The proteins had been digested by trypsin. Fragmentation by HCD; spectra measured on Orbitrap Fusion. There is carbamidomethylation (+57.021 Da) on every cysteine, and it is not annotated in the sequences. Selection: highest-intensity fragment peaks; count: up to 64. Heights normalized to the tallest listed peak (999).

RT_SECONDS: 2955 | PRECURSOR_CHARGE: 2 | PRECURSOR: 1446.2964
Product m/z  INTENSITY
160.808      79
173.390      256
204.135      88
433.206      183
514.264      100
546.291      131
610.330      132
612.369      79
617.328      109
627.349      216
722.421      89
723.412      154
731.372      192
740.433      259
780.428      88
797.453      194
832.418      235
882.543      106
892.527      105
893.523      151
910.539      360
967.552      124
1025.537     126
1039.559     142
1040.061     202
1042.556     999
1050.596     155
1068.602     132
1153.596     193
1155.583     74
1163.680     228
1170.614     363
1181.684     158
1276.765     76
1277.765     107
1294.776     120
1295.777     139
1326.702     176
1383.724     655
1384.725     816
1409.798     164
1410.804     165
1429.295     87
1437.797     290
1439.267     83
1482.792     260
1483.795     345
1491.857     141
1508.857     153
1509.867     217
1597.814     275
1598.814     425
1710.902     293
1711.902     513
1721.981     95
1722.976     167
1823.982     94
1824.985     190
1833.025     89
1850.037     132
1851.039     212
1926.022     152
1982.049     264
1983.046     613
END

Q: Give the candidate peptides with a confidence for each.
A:
  LGQSQLLGLGTILDVGGVQPLTNALNDGK - very high

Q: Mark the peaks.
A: {"204.14": "y_2", "433.21": "y_4", "514.26": "b_5", "546.29": "y_5", "610.33": "b_6-NH3", "617.33": "y_6", "627.35": "b_6", "722.42": "b_7-H2O", "723.41": "b_7-NH3", "731.37": "y_7", "740.43": "b_7", "780.43": "b_8-NH3", "797.45": "b_8", "832.42": "y_8", "882.54": "a_9", "892.53": "b_9-H2O", "893.52": "b_9-NH3", "910.54": "b_9", "967.55": "b_10", "1025.54": "y_10-NH3", "1039.56": "y_21-NH3^2+", "1040.06": "y_21-NH3^2+ 13C", "1042.56": "y_10", "1050.60": "b_11-H2O", "1068.60": "b_11", "1153.60": "y_11-NH3", "1163.68": "b_12-H2O", "1170.61": "y_11", "1181.68": "b_12", "1276.77": "b_13-H2O", "1277.77": "b_13-NH3", "1294.78": "b_13", "1295.78": "b_13 13C", "1326.70": "y_13", "1383.72": "y_14", "1384.73": "y_14 13C", "1409.80": "b_14", "1410.80": "b_14 13C", "1437.80": "prec-NH3^2+", "1482.79": "y_15", "1483.80": "y_15 13C", "1491.86": "b_15-NH3", "1508.86": "b_15", "1509.87": "b_15 13C", "1597.81": "y_16", "1598.81": "y_16 13C", "1710.90": "y_17", "1711.90": "y_17 13C", "1721.98": "b_18", "1722.98": "b_18 13C", "1823.98": "y_18", "1824.99": "y_18 13C", "1833.03": "b_19-NH3", "1850.04": "b_19", "1851.04": "b_19 13C", "1982.05": "y_20", "1983.05": "y_20 13C"}

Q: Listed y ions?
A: y2, y4, y5, y6, y7, y8, y10, y11, y13, y14, y15, y16, y17, y18 and y20.

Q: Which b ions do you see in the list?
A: b5, b6, b7, b8, b9, b10, b11, b12, b13, b14, b15, b18 and b19.